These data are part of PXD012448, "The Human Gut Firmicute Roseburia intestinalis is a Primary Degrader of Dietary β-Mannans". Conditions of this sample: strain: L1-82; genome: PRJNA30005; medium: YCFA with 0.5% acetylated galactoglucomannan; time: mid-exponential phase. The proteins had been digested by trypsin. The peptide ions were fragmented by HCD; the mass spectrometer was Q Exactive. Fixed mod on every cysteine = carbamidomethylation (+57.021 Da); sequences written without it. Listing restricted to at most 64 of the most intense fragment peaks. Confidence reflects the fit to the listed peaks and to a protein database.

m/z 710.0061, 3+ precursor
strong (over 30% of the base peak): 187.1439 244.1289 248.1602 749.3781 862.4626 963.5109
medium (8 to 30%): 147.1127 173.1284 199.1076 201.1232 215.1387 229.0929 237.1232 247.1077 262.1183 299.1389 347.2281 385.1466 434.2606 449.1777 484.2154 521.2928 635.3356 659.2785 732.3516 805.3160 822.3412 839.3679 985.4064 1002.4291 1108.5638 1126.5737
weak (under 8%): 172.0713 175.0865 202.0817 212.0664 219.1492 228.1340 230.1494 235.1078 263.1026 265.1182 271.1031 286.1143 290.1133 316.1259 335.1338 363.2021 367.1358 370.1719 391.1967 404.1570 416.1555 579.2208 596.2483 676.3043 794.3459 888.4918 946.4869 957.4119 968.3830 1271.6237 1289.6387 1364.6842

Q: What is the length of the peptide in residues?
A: Number of residues: 19.

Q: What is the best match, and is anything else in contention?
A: SGVFNGNYYYTINNSSVTK
How sure: 99%

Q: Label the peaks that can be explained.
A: 147.1127 -> y1+ | 172.0713 -> internal NG | 173.1284 -> internal VT-CO | 187.1439 -> internal TI-CO | 201.1232 -> internal VT | 202.0817 -> internal NS | 215.1387 -> internal TI | 228.1340 -> internal IN | 229.0929 -> internal NN | 230.1494 -> y2-H2O+ | 237.1232 -> internal YT-CO | 244.1289 -> b3+ | 247.1077 -> internal YT-H2O | 248.1602 -> y2+ | 262.1183 -> internal FN | 265.1182 -> internal YT | 286.1143 -> internal NGN | 316.1259 -> internal NNS | 335.1338 -> internal GNY | 347.2281 -> y3+ | 363.2021 -> a4+ | 391.1967 -> b4+ | 434.2606 -> y4+ | 449.1777 -> internal NGNY | 521.2928 -> y5+ | 635.3356 -> y6+ | 659.2785 -> b7-NH3+ | 676.3043 -> b7+ | 732.3516 -> y7-NH3+ | 749.3781 -> y7+ | 822.3412 -> b8-NH3+ | 839.3679 -> b8+ | 862.4626 -> y8+ | 946.4869 -> y9-NH3+ | 963.5109 -> y9+ | 985.4064 -> b9-NH3+ | 1002.4291 -> b9+ | 1108.5638 -> y10-H2O+ | 1126.5737 -> y10+ | 1271.6237 -> y11-H2O+ | 1289.6387 -> y11+

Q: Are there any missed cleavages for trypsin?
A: No site was missed.

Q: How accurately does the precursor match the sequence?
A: We calculate m/z 710.0042, so the error is +2.6 ppm.